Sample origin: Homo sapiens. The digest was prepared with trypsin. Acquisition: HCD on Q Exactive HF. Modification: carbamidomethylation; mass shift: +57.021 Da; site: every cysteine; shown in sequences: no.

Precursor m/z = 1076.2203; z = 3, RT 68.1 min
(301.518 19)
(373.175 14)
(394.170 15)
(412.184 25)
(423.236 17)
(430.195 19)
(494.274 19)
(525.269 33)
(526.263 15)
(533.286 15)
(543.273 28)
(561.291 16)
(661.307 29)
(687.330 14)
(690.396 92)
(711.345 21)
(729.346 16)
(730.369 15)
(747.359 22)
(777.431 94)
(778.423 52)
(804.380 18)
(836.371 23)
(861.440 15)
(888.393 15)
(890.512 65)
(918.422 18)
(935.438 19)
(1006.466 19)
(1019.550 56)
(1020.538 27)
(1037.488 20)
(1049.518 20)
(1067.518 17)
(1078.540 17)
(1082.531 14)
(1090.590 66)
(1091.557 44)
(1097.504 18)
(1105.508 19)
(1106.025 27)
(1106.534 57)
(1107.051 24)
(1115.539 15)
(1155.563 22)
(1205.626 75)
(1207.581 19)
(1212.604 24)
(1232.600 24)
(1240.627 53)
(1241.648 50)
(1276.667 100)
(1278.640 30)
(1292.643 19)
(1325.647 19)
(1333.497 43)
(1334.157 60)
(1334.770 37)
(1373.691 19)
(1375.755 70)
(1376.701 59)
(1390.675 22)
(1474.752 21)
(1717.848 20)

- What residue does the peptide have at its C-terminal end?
  Arginine, written R.

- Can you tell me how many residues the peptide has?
  31 residues long.

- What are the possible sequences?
  TTSTGLWGLVNNAGHNEVVADAELSPVATFR
Probability: 99%

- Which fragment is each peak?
  423.24: y3, 494.27: y4, 690.40: y6, 777.43: y7, 890.51: y8, 1019.55: y9, 1090.59: y10, 1205.63: y11, 1276.67: y12, 1717.85: y16, 1106.03: y21(2+), 1155.56: y22(2+), 1240.63: y24(2+), 561.29: b6, 747.36: b7, 804.38: b8, 373.18: b4-H2O, 430.20: b5-H2O, 543.27: b6-H2O, 729.35: b7-H2O, 1106.53: y21(2+) M+1

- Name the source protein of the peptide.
  11-beta-hydroxysteroid dehydrogenase type 2 (HSD11B2, P80365), residues 156 to 186.

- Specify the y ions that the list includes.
  y3, y4, y6, y7, y8, y9, y10, y11, y12, y16, y21, y22 and y24.